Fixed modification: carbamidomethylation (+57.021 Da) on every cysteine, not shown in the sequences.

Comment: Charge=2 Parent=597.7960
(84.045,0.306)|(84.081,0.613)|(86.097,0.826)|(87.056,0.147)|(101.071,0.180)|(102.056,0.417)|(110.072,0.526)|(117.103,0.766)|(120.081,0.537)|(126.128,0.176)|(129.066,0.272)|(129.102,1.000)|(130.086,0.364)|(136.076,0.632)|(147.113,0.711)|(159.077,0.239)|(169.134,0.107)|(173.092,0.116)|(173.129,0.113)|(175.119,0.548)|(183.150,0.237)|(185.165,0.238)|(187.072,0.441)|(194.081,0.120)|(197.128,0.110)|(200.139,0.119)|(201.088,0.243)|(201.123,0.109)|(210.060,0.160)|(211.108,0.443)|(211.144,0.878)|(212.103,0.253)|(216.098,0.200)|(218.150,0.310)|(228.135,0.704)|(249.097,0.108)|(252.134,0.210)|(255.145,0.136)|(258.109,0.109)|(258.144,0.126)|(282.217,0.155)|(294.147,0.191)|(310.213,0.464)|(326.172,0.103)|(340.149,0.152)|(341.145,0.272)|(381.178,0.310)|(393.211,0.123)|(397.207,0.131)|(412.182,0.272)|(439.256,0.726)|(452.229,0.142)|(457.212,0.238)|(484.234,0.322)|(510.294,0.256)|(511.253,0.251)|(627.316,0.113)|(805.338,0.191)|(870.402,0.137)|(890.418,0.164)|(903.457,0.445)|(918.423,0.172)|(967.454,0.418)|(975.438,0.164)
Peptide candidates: {"VQPNEAVYM[+15.9949]K": "high, 99%"}
Modifications: oxidation on M9
Formula: C52H83N13O17S
Calculated mass: 1193.5751 Da
Explained intensity: 43%
Bonds covered: 6 of 9
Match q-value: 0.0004
Protein: Glucose-6-phosphate 1-dehydrogenase (gspd-1, Q27464)
Residues: 402-411
Peak labels: 129.102 (y1-H2O); 147.113 (y1); 228.135 (b2); 136.076 (imm(Y)); 84.081 (imm(K-NH3)); 903.457 (y8-CH4SO); 211.108 (b2-NH3); 967.454 (y8); 102.056 (imm(E)); 130.086 (y1-NH3); 484.234 (y8²⁺); 84.045 (imm(E-H2O)); 341.145 (int PNE); 412.182 (int PNEA); 511.253 (int PNEAV); 457.212 (y3); 294.147 (y2); 101.071 (imm(Q)); 87.056 (imm(N)); 452.229 (y8-CH4SO²⁺); 870.402 (y7); 393.211 (y3-CH4SO); 200.139 (a2); 627.316 (y5)

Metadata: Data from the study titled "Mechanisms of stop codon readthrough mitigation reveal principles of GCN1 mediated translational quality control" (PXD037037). The study's record names Caenorhabditis elegans and Homo sapiens. Cleavage enzyme: trypsin. Spectra were acquired by HCD fragmentation; the instrument was Q Exactive HF.